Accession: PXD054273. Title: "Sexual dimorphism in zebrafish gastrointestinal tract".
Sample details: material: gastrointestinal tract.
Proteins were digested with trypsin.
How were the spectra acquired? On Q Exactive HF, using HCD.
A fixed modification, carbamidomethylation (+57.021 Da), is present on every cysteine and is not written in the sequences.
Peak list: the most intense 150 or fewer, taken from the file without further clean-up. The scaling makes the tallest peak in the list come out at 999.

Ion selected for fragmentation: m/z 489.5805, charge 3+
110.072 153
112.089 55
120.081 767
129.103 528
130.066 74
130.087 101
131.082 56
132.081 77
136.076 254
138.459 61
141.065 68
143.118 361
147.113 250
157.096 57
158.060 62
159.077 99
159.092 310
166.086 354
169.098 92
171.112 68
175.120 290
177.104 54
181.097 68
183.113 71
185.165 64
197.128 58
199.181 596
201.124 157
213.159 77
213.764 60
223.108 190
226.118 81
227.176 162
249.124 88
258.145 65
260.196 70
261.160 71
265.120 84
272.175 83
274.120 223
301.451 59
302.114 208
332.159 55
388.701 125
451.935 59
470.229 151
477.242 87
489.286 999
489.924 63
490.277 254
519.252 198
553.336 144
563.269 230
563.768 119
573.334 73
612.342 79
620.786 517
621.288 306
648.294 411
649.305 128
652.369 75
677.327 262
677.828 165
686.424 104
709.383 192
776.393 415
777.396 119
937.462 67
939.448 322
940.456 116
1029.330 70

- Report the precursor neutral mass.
  The neutral mass is 1465.720 Da, from (m/z − 1.00728) × 3.

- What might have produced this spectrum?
  #1 ILDWYKENTER [0.99]

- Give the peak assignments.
  112.089 (R-NH3 immonium), 136.076 (Y immonium), 159.092 (W immonium), 175.120 (y1), 199.181 (a2), 227.176 (b2), 258.145 (int KE), 274.120 (int DW-CO), 302.114 (int DW), 388.701 (y6²⁺), 470.229 (y7²⁺), 519.252 (y4), 563.269 (y8²⁺), 563.768 (y8²⁺ 13C), 620.786 (y9²⁺), 621.288 (y9²⁺ 13C), 648.294 (y5), 677.327 (y10²⁺), 677.828 (y10²⁺ 13C), 776.393 (y6), 777.396 (y6 13C), 939.448 (y7), 940.456 (y7 13C)